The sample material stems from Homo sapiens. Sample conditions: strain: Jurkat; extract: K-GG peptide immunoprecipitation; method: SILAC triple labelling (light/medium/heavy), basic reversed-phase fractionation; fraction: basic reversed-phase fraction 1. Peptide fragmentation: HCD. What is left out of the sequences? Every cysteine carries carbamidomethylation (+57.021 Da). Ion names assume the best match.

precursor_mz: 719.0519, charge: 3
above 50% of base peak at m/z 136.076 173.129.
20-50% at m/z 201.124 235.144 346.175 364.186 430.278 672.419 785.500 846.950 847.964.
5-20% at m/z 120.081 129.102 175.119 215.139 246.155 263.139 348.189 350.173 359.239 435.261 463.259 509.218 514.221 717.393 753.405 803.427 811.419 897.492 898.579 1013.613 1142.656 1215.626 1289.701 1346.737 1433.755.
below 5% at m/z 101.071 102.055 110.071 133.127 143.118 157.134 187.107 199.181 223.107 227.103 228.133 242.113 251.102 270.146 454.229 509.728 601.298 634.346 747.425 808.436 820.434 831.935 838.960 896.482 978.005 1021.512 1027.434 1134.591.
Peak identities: 102.055 -> imm E; 120.081 -> imm F; 136.076 -> imm Y; 173.129 -> a2; 187.107 -> internal-VS; 201.124 -> b2; 223.107 -> internal-SY-CO; 235.144 -> internal-YV-CO; 251.102 -> internal-SY; 263.139 -> internal-YV; 346.175 -> b3-H2O; 350.173 -> internal-SYV; 364.186 -> b3; 435.261 -> a4; 463.259 -> b4; 672.419 -> y6; 717.393 -> y13^2; 785.500 -> y7; 803.427 -> y15^2; 846.950 -> y16^2; 896.482 -> y17^2; 898.579 -> y8; 978.005 -> y18^2; 1013.613 -> y9; 1021.512 -> y19^2; 1142.656 -> y10; 1289.701 -> y11; 1346.737 -> y12; 1433.755 -> y13
ID: LSYVSTASGFEDLLKALARN, probability 99%
PTMs: none | Formula: C96H155N25O31 | Precursor mass error: +0.8 ppm | Backbone bonds with an ion: 13 of 19 | Species: Homo sapiens | Precursor neutral mass: 2154.134 Da